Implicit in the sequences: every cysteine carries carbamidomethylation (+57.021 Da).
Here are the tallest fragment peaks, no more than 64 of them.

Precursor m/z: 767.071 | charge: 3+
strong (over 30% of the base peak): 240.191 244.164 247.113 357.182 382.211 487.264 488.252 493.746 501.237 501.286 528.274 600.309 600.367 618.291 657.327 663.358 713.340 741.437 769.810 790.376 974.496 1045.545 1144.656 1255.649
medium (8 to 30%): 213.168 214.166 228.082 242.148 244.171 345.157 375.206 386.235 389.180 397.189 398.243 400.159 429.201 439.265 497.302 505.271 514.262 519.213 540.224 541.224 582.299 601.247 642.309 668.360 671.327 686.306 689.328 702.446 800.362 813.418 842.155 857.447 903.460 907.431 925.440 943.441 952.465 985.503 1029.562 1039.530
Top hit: VLMGGGLLEDAVVAAITAMNEPK
ID confidence: probable, 90%
Other possibilities: none
Elemental formula: C100H171N25O32S2
Calculated monoisotopic mass: 2298.1963 Da
Share of listed intensity explained: 25%
Bonds covered: 8 of 22
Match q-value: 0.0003
Precursor neutral mass: 2298.191 Da
Residues the ladder does not order: V1-L8, E9-D10, A11-A14, M19-E21, P22-K23
Annotated peaks: y2+ at 244.164, y5+ at 618.291, y6+ at 689.328, y7+ at 790.376, y8+ at 903.460, y9+ at 974.496, b8+ at 741.437, b10+ at 985.503, y10-H2O++ at 514.262, internal VAA at 242.148, internal LEDA at 429.201

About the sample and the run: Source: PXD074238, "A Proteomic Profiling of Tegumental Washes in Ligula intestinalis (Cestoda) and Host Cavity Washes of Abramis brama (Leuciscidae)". The study characterises the host–parasite interface between Ligula intestinalis plerocercoids and their fish host, the common bream. Proteomes of tegumental washes from the parasite surface and of body cavity washes from infected and uninfected bream were compared, with each sample run in duplicate. Washes in PBS with protease inhibitors; SDS lysis, TCEP reduction, chloroacetamide alkylation, S-Trap trypsin digestion; nano-LC on Aurora C18 column, 70-min gradient; timsTOF Pro positive-mode DDA-PASEF. The sample: extract: PBS wash with protease inhibitors. The sample was digested using trypsin. MS/MS acquired on timsTOF Pro.